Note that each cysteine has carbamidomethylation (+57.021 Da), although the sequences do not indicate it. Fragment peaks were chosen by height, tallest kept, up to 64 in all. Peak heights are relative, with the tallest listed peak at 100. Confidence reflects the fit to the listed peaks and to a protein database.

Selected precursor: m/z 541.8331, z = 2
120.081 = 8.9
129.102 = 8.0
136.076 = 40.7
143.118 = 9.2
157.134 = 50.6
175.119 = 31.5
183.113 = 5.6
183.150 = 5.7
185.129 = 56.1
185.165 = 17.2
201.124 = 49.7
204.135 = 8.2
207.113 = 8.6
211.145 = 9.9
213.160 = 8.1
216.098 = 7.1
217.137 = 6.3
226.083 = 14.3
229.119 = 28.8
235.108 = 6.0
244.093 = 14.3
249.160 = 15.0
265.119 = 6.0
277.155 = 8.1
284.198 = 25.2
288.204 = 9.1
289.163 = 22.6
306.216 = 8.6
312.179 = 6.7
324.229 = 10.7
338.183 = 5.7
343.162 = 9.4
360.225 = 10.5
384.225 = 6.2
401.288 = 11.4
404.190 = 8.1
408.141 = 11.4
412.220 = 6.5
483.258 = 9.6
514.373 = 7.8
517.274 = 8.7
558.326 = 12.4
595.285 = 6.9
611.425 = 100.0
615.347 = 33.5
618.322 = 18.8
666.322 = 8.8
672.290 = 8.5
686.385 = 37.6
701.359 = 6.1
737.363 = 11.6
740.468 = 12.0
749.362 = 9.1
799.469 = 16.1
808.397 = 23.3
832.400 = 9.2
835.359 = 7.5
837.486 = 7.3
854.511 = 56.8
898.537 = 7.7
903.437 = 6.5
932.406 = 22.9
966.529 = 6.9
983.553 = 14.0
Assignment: AIVIAGPTGVGK
How sure: confident, 99%
Molecular formula: C49H87N13O14; Calculated monoisotopic mass: 1081.6495 Da; Share of listed intensity explained: 26%; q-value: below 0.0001; Species: Fusobacterium nucleatum; Precursor neutral mass: 1081.652 Da; Order not fixed by the main ion series: A1-I2, P7-T8, G9-V10, G11-K12
Peak labels: 185.129 b2+; 157.134 a2+; 686.385 y8+; 615.347 y7+; 284.198 b3+; 799.469 y9+; 558.326 y6+; 360.225 y4+; 204.135 y2+; 129.102 y1-H2O+; 898.537 y10+; 412.220 internal PTGVG
Likely also present: VENEPIIIR (2+), giving 175.119 y1+; 229.119 b2+; 288.204 y2+; 343.162 b3+; 401.288 y3+; 514.373 y4+; 611.425 y5+; 740.468 y6+; 854.511 y7+; 983.553 y8+

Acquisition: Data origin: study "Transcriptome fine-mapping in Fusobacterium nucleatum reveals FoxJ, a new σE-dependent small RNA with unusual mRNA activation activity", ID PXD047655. In terms of species, the sample is from Fusobacterium nucleatum subsp. nucleatum ATCC 23726. Sample conditions: strain: ATCC 23726; material: cells; genome: NZ_CP028109.1. Digestion protease: trypsin. Precursors were fragmented using HCD; instrument: Orbitrap Fusion.